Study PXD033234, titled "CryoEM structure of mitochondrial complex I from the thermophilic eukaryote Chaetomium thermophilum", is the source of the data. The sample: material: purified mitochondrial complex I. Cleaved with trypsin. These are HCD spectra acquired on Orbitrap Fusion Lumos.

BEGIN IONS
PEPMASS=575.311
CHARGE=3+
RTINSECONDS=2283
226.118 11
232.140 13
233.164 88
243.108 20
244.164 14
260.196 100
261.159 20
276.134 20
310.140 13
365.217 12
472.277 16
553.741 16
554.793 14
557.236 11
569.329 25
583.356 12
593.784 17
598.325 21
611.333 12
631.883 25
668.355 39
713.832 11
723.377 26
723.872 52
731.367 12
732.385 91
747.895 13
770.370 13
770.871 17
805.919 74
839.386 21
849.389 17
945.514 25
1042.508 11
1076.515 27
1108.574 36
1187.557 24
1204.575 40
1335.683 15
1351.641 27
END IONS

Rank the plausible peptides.
* IFQNLYGRYPPDLK, probability 0.99

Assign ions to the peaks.
a2 233.164; QN internal 243.108; y2 260.196; b2 261.159; FQ internal 276.134; PPD internal 310.140; y4 472.277; y9++ 554.793; y5 569.329; y10++ 611.333; y11++ 668.355; y12-H2O++ 723.377; y6 732.385; y13++ 805.919; y8 945.514; y9 1108.574

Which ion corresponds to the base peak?
m/z 260.196 represents y2, namely the last 2 residues (LK), charge 1+.